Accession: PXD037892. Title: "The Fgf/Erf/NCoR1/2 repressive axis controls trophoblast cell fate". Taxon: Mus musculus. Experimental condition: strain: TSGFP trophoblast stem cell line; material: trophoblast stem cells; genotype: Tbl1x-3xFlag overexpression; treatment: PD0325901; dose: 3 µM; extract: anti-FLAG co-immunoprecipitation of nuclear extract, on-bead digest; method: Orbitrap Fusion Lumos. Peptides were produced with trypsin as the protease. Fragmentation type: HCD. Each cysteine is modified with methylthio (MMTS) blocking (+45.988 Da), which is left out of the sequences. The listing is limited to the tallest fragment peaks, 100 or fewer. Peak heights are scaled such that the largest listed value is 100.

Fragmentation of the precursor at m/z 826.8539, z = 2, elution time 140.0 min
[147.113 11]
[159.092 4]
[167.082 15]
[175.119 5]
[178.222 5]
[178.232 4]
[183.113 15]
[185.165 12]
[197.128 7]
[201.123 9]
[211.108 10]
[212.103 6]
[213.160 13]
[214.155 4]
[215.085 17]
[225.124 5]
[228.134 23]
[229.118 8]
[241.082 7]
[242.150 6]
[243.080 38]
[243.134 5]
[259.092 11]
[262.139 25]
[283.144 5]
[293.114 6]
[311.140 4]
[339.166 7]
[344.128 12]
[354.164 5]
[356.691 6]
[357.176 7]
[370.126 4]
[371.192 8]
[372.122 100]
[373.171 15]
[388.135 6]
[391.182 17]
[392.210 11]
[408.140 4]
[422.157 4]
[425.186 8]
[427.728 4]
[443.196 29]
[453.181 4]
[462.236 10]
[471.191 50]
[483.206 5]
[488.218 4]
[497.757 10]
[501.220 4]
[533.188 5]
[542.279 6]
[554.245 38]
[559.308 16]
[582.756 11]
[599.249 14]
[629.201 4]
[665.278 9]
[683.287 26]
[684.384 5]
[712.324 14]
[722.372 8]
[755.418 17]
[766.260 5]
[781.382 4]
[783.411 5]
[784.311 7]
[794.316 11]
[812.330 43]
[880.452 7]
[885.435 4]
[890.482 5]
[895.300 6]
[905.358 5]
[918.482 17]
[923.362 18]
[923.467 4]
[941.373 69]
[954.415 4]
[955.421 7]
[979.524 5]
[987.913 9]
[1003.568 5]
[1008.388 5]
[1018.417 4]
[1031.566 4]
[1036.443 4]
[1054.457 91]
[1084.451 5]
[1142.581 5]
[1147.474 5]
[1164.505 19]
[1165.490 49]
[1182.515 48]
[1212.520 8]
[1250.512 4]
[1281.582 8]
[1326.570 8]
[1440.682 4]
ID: (pyro)-QMEVQLEEEYEDK
ID confidence: 99%
Modified residues: cyclisation to pyroglutamate on the N-terminus
Molecular formula: C70H105N15O29S
Monoisotopic mass: 1651.6923 Da
Precursor mass error: +0.6 ppm
Matched intensity: 71%
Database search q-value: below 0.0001
Organism: Mus musculus
Measured neutral mass: 1651.693 Da
Identified fragments: 372.122 (b3); 1054.457 (y8); 941.373 (y7); 471.191 (b4); 1165.490 (y9-NH3); 1182.515 (y9); 812.330 (y6); 554.245 (y4); 243.080 (b2); 443.196 (a4); 683.287 (y5); 262.139 (y2); 228.134 (VQ internal); 1164.505 (y9-H2O); 923.362 (y7-H2O); 391.182 (y3); 215.085 (a2); 373.171 (y3-H2O); 599.249 (b5); 344.128 (a3); 259.092 (EE internal); 582.756 (y9-H2O²⁺); 794.316 (y6-H2O); 147.113 (y1); 211.108 (EV-H2O internal); 201.123 (EV-CO internal); 665.278 (y5-H2O); 1281.582 (y10); 371.192 (QLE internal); 229.118 (EV internal); 241.082 (EE-H2O internal); 339.166 (EVQ-H2O internal); 357.176 (EVQ internal); 293.114 (EY internal); 242.150 (QL internal); 388.135 (EEE internal); 243.134 (LE internal); 225.124 (LE-H2O internal); 1036.443 (y8-H2O); 214.155 (QL-CO internal); 408.140 (YED internal); 422.157 (EEY internal); 488.218 (MEVQ internal); 453.181 (b4-H2O); 501.220 (LEEE internal); 370.126 (EEE-H2O internal)
Probable second peptide in the scan: RPAASSAAAASAAASSPAGGGGEAQELLEHCGVCR, charge 4, m/z 826.37; its peaks: 175.119 (y1); 629.201 (y5); 766.260 (y6); 783.411 (b9); 895.300 (y7); 1008.388 (y8); 1250.512 (y10)